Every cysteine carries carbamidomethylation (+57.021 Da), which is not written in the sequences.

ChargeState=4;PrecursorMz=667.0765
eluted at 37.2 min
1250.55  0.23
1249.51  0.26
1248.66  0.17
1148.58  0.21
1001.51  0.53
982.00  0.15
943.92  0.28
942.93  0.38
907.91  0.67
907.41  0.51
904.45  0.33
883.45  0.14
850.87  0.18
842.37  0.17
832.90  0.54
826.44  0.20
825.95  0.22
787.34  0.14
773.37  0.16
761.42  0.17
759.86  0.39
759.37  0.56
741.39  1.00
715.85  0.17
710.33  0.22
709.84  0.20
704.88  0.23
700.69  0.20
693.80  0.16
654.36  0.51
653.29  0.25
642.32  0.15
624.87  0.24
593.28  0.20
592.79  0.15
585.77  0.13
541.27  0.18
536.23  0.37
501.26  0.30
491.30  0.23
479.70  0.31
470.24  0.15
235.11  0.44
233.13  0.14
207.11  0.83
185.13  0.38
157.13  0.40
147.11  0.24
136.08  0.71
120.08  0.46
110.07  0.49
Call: AYISMHSYSQHIVFPYSYTRSK [very high, 99%]
Elemental formula: C123H177N31O34S | Monoisotopic mass: 2664.2795 Da | Precursor mass error: -1.0 ppm | Share of listed intensity explained: 52% | Protein: Carboxypeptidase B2 (CPB2, Q96IY4) | Location: 305-326 | Neutral mass: 2664.277 Da
Ion assignments:
- 110.07: immonium H
- 120.08: immonium F
- 136.08: immonium Y
- 147.11: y1
- 207.11: a2
- 235.11: b2
- 491.30: y4
- 501.26: y8++
- 653.29: b11++
- 654.36: y5
- 700.69: y17+++
- 709.84: b12++
- 741.39: y6
- 759.37: b13++
- 773.37: y19+++
- 832.90: b14++
- 904.45: y7
- 982.00: y16++
- 1001.51: y8
- 1148.58: y9

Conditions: Sample: Homo sapiens. Proteolysis: trypsin. Method used for fragmentation: HCD.